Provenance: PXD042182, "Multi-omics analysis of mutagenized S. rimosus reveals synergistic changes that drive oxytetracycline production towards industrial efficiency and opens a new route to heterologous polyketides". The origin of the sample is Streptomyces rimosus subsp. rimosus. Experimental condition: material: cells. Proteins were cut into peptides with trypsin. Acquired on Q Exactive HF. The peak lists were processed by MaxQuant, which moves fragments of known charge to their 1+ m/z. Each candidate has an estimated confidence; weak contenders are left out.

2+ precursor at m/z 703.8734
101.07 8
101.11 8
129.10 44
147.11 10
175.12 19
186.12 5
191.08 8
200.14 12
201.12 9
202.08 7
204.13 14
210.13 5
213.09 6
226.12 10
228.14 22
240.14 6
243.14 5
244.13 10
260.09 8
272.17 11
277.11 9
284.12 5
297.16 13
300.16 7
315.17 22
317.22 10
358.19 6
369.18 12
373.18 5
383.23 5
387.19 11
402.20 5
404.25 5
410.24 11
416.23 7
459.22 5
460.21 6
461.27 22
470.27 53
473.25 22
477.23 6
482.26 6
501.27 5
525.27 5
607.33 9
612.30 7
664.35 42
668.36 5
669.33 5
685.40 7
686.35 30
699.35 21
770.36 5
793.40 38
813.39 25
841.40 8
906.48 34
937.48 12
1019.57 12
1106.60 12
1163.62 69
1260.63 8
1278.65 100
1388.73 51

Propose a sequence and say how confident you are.
KN[+0.9840]GSLLEGHPTPR
Conf.: almost certain

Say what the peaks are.
y12 = 1278.65, y11 = 1163.62, y4 = 470.27, y6 = 664.35, y7 = 793.40, y8 = 906.48, y1 = 175.12, b9 = 937.48, y9 = 1019.57, y10 = 1106.60, y2 = 272.17, b2-H2O = 226.12, b2 = 244.13, internal SL = 201.12, y5 = 607.33, a1 = 101.11, y12-H2O = 1260.63, internal N[+0.9840]GS = 260.09, internal LEG = 300.16, b3-NH3 = 284.12, b5 = 501.27, internal LE = 243.14, internal N[+0.9840]GSL = 373.18

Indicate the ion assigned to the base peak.
m/z 1278.65 = y12; the last 12 residues (NGSLLEGHPTPR), charge 1+.

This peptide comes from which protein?
Transketolase 2 (tktB, A0ABY3YVY9), residues 104 to 116.

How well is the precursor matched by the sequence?
Theory gives m/z 703.8730; the error is then +0.6 ppm.

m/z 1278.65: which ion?
For m/z 1278.65, the assignment is y12: the last 12 residues (NGSLLEGHPTPR), charge 1+.